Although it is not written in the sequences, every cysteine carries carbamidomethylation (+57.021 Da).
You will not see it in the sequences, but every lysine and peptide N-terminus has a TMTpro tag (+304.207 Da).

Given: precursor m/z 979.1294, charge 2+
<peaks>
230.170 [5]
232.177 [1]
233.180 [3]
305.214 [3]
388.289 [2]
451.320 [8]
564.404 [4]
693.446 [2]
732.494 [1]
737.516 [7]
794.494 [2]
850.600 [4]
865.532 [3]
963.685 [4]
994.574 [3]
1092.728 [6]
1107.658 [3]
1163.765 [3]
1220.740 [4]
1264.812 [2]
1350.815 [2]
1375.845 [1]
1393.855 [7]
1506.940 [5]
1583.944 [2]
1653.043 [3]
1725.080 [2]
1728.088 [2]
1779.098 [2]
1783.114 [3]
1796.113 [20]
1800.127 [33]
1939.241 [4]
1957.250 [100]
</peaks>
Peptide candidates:
1. KLLEATELK (prob. 0.99)
Mods: only the fixed ones; Chemical formula: C71[13C]21H160N14[15N]6O24; Calculated monoisotopic mass: 1956.2441 Da; Error: +0.1 ppm; Cleavages seen: 8 of 8; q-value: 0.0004; Protein: Spectrin alpha chain, non-erythrocytic 1 (SPTAN1, A0A9F2WB58); Position in protein: 674-682; Measured neutral mass: 1956.244 Da
Fragment matches: y(1)+ at 451.320, y(2)+ at 564.404, y(3)+ at 693.446, y(4)+ at 794.494, y(5)+ at 865.532, y(6)+ at 994.574, y(7)+ at 1107.658, y(8)+ at 1220.740, b(1)+ at 737.516, b(2)+ at 850.600, b(3)+ at 963.685, b(4)+ at 1092.728, b(5)+ at 1163.765, b(6)+ at 1264.812, b(7)+ at 1393.855, b(8)+ at 1506.940, b(7)-H2O+ at 1375.845, prec+ at 1957.250, tag ion at 305.214

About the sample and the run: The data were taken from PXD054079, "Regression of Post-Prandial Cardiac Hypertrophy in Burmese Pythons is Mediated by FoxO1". The specimen is from Python bivittatus. Experimental condition: material: heart ventricle tissue; mixed: pooled feeding timepoints (TMT multiplex). Protease used: trypsin. For these measurements the instrument was Q Exactive HF-X. Processing: isotope clusters collapsed and converted to charge 1; other peaks left as measured.